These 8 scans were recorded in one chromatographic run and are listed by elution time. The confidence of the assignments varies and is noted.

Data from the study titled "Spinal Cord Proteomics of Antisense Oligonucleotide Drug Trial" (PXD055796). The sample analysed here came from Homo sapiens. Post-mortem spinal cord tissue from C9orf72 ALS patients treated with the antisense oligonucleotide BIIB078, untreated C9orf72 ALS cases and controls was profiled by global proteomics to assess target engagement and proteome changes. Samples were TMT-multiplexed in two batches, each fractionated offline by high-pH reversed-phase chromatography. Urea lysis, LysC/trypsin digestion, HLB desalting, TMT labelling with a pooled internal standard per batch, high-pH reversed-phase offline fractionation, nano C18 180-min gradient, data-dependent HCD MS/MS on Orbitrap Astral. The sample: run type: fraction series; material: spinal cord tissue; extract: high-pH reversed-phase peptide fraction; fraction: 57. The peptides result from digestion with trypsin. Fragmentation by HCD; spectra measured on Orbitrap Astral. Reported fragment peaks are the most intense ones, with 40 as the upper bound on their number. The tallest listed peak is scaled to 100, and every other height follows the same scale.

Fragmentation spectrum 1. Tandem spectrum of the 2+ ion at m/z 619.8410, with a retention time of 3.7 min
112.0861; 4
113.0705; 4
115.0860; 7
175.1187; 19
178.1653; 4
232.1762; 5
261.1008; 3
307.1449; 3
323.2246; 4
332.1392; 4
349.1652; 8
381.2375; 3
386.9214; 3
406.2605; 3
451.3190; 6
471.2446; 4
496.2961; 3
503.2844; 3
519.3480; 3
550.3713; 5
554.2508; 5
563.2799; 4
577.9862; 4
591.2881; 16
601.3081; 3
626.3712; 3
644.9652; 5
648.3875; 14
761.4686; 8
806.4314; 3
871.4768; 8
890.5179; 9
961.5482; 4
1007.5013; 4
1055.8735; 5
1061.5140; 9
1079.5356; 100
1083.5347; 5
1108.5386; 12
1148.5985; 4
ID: (+304.21)-TLEIEACR
Confidence: firm
Assigned peaks:
112.0861; 4 [immonium R-NH3]
113.0705; 4 [?]
115.0860; 7 [?]
175.1187; 19 [y1]
178.1653; 4 [?]
232.1762; 5 [?]
261.1008; 3 [y2-NH3]
307.1449; 3 [?]
323.2246; 4 [?]
332.1392; 4 [y3-NH3]
349.1652; 8 [y3]
381.2375; 3 [?]
386.9214; 3 [?]
406.2605; 3 [b1]
451.3190; 6 [?]
471.2446; 4 [?]
496.2961; 3 [?]
503.2844; 3 [?]
519.3480; 3 [b2]
550.3713; 5 [?]
554.2508; 5 [?]
563.2799; 4 [?]
577.9862; 4 [?]
591.2881; 16 [y5]
601.3081; 3 [?]
626.3712; 3 [?]
644.9652; 5 [?]
648.3875; 14 [b3]
761.4686; 8 [b4]
806.4314; 3 [?]
871.4768; 8 [?]
890.5179; 9 [b5]
961.5482; 4 [b6]
1007.5013; 4 [?]
1055.8735; 5 [?]
1061.5140; 9 [?]
1079.5356; 100 [?]
1083.5347; 5 [?]
1108.5386; 12 [?]
1148.5985; 4 [?]

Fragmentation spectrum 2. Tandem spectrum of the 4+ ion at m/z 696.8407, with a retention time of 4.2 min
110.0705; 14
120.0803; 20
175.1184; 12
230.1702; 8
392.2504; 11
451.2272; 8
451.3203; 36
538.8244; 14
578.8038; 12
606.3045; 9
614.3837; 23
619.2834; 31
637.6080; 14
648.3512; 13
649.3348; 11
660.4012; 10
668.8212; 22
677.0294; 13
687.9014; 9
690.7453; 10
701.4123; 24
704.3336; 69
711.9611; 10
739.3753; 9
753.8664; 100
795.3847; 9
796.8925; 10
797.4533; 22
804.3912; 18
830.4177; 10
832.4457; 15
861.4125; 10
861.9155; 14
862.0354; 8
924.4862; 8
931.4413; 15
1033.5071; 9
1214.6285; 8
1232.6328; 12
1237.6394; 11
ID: (+304.21)-STEDRDNDVAVTNC(+57.02)AMSYK(+304.21)
Confidence: firm
Assigned peaks:
110.0705; 14 [?]
120.0803; 20 [?]
175.1184; 12 [?]
230.1702; 8 [?]
392.2504; 11 [b1]
451.2272; 8 [?]
451.3203; 36 [y1]
538.8244; 14 [?]
578.8038; 12 [?]
606.3045; 9 [?]
614.3837; 23 [y2]
619.2834; 31 [b8++]
637.6080; 14 [?]
648.3512; 13 [?]
649.3348; 11 [?]
660.4012; 10 [?]
668.8212; 22 [b9++]
677.0294; 13 [?]
687.9014; 9 [?]
690.7453; 10 [?]
701.4123; 24 [y3]
704.3336; 69 [b10++]
711.9611; 10 [?]
739.3753; 9 [?]
753.8664; 100 [b11++]
795.3847; 9 [b12-H2O++]
796.8925; 10 [?]
797.4533; 22 [?]
804.3912; 18 [b12++]
830.4177; 10 [?]
832.4457; 15 [y4]
861.4125; 10 [b13++]
861.9155; 14 [b13++ M+1]
862.0354; 8 [?]
924.4862; 8 [?]
931.4413; 15 [?]
1033.5071; 9 [?]
1214.6285; 8 [?]
1232.6328; 12 [?]
1237.6394; 11 [?]

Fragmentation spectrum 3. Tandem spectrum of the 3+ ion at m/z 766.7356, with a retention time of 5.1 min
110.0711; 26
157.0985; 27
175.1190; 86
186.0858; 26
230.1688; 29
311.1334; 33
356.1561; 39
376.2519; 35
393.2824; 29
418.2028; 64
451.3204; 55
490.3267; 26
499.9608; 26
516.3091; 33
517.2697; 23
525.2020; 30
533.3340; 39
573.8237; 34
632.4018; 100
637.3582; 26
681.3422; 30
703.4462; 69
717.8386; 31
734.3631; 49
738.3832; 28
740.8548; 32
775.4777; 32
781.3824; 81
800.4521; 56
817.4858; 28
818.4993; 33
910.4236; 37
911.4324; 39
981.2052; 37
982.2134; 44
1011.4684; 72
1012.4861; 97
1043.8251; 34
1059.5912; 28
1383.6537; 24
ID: (+304.21)-ARVAN(+0.98)PSGNLTETYVQDR at M+2
Confidence: fair
Assigned peaks:
110.0711; 26 [?]
157.0985; 27 [?]
175.1190; 86 [y1]
186.0858; 26 [?]
230.1688; 29 [?]
311.1334; 33 [?]
356.1561; 39 [PSGN internal]
376.2519; 35 [b1]
393.2824; 29 [?]
418.2028; 64 [y3]
451.3204; 55 [?]
490.3267; 26 [?]
499.9608; 26 [?]
516.3091; 33 [?]
517.2697; 23 [y4]
525.2020; 30 [?]
533.3340; 39 [?]
573.8237; 34 [?]
632.4018; 100 [?]
637.3582; 26 [?]
681.3422; 30 [?]
703.4462; 69 [?]
717.8386; 31 [?]
734.3631; 49 [?]
738.3832; 28 [?]
740.8548; 32 [?]
775.4777; 32 [?]
781.3824; 81 [y6]
800.4521; 56 [b5-NH3]
817.4858; 28 [b5]
818.4993; 33 [?]
910.4236; 37 [y7]
911.4324; 39 [y7 M+1]
981.2052; 37 [?]
982.2134; 44 [?]
1011.4684; 72 [y8]
1012.4861; 97 [?]
1043.8251; 34 [?]
1059.5912; 28 [?]
1383.6537; 24 [?]

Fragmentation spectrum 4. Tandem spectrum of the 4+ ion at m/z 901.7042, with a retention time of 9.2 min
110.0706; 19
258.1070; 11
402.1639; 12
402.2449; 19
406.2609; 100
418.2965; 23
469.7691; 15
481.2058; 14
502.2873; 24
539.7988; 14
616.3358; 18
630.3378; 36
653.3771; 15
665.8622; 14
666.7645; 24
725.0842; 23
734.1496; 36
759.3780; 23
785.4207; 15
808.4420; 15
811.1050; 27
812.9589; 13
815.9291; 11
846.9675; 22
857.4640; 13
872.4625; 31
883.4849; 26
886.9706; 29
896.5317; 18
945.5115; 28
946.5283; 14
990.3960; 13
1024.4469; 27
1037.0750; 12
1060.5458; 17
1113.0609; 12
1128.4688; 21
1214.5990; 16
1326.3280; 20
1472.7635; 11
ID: (+304.21)-LPHNATTGYEELLPEGGSAEATDGSGTLQGGLR at M+1
Confidence: good
Assigned peaks:
110.0706; 19 [immonium H]
258.1070; 11 [?]
402.1639; 12 [?]
402.2449; 19 [y4]
406.2609; 100 [?]
418.2965; 23 [b1]
469.7691; 15 [b6++]
481.2058; 14 [?]
502.2873; 24 [?]
539.7988; 14 [b8-H2O++]
616.3358; 18 [?]
630.3378; 36 [b9++]
653.3771; 15 [?]
665.8622; 14 [?]
666.7645; 24 [?]
725.0842; 23 [?]
734.1496; 36 [?]
759.3780; 23 [b11++]
785.4207; 15 [?]
808.4420; 15 [?]
811.1050; 27 [?]
812.9589; 13 [?]
815.9291; 11 [b12++]
846.9675; 22 [?]
857.4640; 13 [?]
872.4625; 31 [b13++]
883.4849; 26 [?]
886.9706; 29 [?]
896.5317; 18 [?]
945.5115; 28 [y10]
946.5283; 14 [?]
990.3960; 13 [?]
1024.4469; 27 [?]
1037.0750; 12 [?]
1060.5458; 17 [y11]
1113.0609; 12 [b19-NH3++]
1128.4688; 21 [?]
1214.5990; 16 [y13-H2O]
1326.3280; 20 [?]
1472.7635; 11 [?]

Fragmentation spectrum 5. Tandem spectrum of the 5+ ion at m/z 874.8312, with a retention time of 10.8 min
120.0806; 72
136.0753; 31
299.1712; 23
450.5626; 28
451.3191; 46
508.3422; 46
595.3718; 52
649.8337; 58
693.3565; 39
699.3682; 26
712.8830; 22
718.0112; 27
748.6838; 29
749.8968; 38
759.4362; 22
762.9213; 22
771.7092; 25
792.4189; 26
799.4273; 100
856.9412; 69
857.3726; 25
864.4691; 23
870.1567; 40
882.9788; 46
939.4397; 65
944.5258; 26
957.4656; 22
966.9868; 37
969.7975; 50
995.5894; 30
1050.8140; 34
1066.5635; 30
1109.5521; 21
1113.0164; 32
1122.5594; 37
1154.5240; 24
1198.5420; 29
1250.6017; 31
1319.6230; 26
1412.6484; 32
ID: (+304.21)-K(+304.21)EDSDDSLVDYGEGVNGQFNEDGSFIGQYSGK(+304.21) at M+1
Confidence: good
Assigned peaks:
120.0806; 72 [immonium F]
136.0753; 31 [immonium Y]
299.1712; 23 [IGQ internal]
450.5626; 28 [?]
451.3191; 46 [y1]
508.3422; 46 [y2]
595.3718; 52 [y3]
649.8337; 58 [b6++]
693.3565; 39 [b7++]
699.3682; 26 [?]
712.8830; 22 [?]
718.0112; 27 [?]
748.6838; 29 [?]
749.8968; 38 [b8++]
759.4362; 22 [?]
762.9213; 22 [?]
771.7092; 25 [?]
792.4189; 26 [?]
799.4273; 100 [b9++]
856.9412; 69 [b10++]
857.3726; 25 [?]
864.4691; 23 [?]
870.1567; 40 [?]
882.9788; 46 [?]
939.4397; 65 [?]
944.5258; 26 [?]
957.4656; 22 [?]
966.9868; 37 [b12++]
969.7975; 50 [?]
995.5894; 30 [?]
1050.8140; 34 [?]
1066.5635; 30 [?]
1109.5521; 21 [b15++]
1113.0164; 32 [?]
1122.5594; 37 [?]
1154.5240; 24 [?]
1198.5420; 29 [?]
1250.6017; 31 [b18-NH3++]
1319.6230; 26 [?]
1412.6484; 32 [?]

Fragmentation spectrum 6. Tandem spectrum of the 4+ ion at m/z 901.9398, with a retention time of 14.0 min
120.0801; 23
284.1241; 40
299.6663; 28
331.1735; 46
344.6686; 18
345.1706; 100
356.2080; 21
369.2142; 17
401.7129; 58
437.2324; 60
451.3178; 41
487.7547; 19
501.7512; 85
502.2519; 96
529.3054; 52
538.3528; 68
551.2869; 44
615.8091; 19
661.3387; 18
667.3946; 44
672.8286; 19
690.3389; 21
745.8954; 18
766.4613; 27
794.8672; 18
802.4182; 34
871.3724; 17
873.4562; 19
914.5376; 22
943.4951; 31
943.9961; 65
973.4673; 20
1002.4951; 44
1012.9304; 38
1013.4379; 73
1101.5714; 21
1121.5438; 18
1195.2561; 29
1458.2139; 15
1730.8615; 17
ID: (+304.21)-SHC(+57.02)IAEVENDEMPADLPSLAADFVESK(+304.21) with a sodium ion in place of a proton (+21.982 Da); the site is not settled
Confidence: good
Assigned peaks:
120.0801; 23 [immonium F]
284.1241; 40 [?]
299.6663; 28 [?]
331.1735; 46 [?]
344.6686; 18 [?]
345.1706; 100 [b3++]
356.2080; 21 [?]
369.2142; 17 [PSLA internal]
401.7129; 58 [b4++]
437.2324; 60 [b5++]
451.3178; 41 [y1]
487.7547; 19 [?]
501.7512; 85 [b6++]
502.2519; 96 [b6++ M+1]
529.3054; 52 [b2]
538.3528; 68 [y2]
551.2869; 44 [b7++]
615.8091; 19 [b8++]
661.3387; 18 [a3]
667.3946; 44 [y3]
672.8286; 19 [b9++]
690.3389; 21 [?]
745.8954; 18 [?]
766.4613; 27 [y4]
794.8672; 18 [b11++]
802.4182; 34 [b4]
871.3724; 17 [?]
873.4562; 19 [b5]
914.5376; 22 [?]
943.4951; 31 [y15++]
943.9961; 65 [y15++ M+1]
973.4673; 20 [?]
1002.4951; 44 [b6]
1012.9304; 38 [b15++]
1013.4379; 73 [b15++ M+1]
1101.5714; 21 [b7]
1121.5438; 18 [?]
1195.2561; 29 [?]
1458.2139; 15 [?]
1730.8615; 17 [?]

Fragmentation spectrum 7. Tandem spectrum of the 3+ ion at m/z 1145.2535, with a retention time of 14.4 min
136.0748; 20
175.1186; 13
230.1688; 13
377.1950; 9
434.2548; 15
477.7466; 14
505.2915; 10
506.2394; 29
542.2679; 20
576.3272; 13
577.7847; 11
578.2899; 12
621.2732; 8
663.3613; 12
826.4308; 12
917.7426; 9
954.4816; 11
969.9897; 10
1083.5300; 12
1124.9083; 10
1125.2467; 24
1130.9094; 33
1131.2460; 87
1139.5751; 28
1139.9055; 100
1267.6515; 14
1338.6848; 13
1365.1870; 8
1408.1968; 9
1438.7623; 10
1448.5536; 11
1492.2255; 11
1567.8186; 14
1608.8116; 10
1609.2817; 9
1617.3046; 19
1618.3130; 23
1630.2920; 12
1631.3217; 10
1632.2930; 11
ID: (+304.21)-EAASYQEALARLEEEGQSLK(+304.21)DEMAR at M+1
Confidence: firm
Assigned peaks:
136.0748; 20 [immonium Y]
175.1186; 13 [y1]
230.1688; 13 [?]
377.1950; 9 [y3]
434.2548; 15 [b1]
477.7466; 14 [?]
505.2915; 10 [b2]
506.2394; 29 [y4]
542.2679; 20 [?]
576.3272; 13 [b3]
577.7847; 11 [?]
578.2899; 12 [?]
621.2732; 8 [y5]
663.3613; 12 [b4]
826.4308; 12 [b5]
917.7426; 9 [?]
954.4816; 11 [b6]
969.9897; 10 [y14++]
1083.5300; 12 [b7]
1124.9083; 10 [?]
1125.2467; 24 [?]
1130.9094; 33 [?]
1131.2460; 87 [?]
1139.5751; 28 [?]
1139.9055; 100 [?]
1267.6515; 14 [b9]
1338.6848; 13 [b10]
1365.1870; 8 [?]
1408.1968; 9 [?]
1438.7623; 10 [y10]
1448.5536; 11 [?]
1492.2255; 11 [?]
1567.8186; 14 [y11]
1608.8116; 10 [?]
1609.2817; 9 [?]
1617.3046; 19 [?]
1618.3130; 23 [?]
1630.2920; 12 [?]
1631.3217; 10 [?]
1632.2930; 11 [?]

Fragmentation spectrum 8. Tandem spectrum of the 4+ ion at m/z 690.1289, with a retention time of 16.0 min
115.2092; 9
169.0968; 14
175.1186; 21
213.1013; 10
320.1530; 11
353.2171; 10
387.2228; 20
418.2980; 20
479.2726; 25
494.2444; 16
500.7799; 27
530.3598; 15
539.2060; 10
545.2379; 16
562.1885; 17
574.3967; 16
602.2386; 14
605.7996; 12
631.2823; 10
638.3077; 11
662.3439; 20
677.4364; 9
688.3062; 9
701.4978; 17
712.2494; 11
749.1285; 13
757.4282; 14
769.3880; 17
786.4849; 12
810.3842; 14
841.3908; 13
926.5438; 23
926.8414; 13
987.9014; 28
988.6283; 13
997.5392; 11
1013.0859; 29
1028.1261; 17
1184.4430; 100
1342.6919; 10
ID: (+304.21)-LWTVQMPAAILTMNLLEQHSR at M+1
Confidence: tentative
Assigned peaks:
115.2092; 9 [?]
169.0968; 14 [?]
175.1186; 21 [y1]
213.1013; 10 [?]
320.1530; 11 [?]
353.2171; 10 [?]
387.2228; 20 [?]
418.2980; 20 [b1]
479.2726; 25 [?]
494.2444; 16 [?]
500.7799; 27 [?]
530.3598; 15 [?]
539.2060; 10 [?]
545.2379; 16 [?]
562.1885; 17 [?]
574.3967; 16 [?]
602.2386; 14 [?]
605.7996; 12 [y10-H2O++]
631.2823; 10 [?]
638.3077; 11 [y5-H2O]
662.3439; 20 [y11-H2O++]
677.4364; 9 [a3]
688.3062; 9 [?]
701.4978; 17 [?]
712.2494; 11 [?]
749.1285; 13 [?]
757.4282; 14 [?]
769.3880; 17 [y6]
786.4849; 12 [b4-H2O]
810.3842; 14 [?]
841.3908; 13 [?]
926.5438; 23 [?]
926.8414; 13 [?]
987.9014; 28 [?]
988.6283; 13 [?]
997.5392; 11 [?]
1013.0859; 29 [?]
1028.1261; 17 [?]
1184.4430; 100 [?]
1342.6919; 10 [?]